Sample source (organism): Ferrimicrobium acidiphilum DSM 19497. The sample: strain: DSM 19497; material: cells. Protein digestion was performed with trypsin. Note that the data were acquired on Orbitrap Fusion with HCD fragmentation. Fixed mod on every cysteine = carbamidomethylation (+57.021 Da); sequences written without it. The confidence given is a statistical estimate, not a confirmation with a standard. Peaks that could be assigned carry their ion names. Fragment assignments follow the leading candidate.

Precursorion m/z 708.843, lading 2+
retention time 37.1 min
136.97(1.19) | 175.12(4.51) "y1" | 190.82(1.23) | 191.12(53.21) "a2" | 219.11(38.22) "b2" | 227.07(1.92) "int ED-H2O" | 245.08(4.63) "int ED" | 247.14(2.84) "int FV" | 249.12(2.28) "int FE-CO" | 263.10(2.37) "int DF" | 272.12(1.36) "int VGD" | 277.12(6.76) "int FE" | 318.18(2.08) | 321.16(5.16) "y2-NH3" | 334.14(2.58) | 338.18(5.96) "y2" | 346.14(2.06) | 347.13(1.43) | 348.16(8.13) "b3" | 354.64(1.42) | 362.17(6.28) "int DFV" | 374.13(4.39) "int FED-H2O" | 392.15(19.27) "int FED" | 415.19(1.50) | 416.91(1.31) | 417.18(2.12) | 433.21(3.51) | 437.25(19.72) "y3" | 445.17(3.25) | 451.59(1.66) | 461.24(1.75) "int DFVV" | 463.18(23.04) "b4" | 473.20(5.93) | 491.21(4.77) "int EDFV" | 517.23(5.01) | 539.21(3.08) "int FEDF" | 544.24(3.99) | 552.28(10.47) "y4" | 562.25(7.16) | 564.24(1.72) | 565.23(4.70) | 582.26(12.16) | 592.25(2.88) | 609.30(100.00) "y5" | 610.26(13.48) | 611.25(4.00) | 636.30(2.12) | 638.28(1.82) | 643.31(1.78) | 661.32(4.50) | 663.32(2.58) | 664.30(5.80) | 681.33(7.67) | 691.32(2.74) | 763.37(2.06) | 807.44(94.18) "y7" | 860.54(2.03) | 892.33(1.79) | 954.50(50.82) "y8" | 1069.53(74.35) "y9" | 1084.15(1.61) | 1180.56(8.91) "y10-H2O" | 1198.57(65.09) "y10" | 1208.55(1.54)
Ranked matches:
* AFEDFVVGDVYR (prob. 0.99)
Modifications: none
Explained intensity: 83%
Backbone bonds with an ion: 9 of 11
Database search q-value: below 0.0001
Protein match: Bifunctional protein PaaZ (paaZ1, A0A0D8FY10)
Species: Ferrimicrobium acidiphilum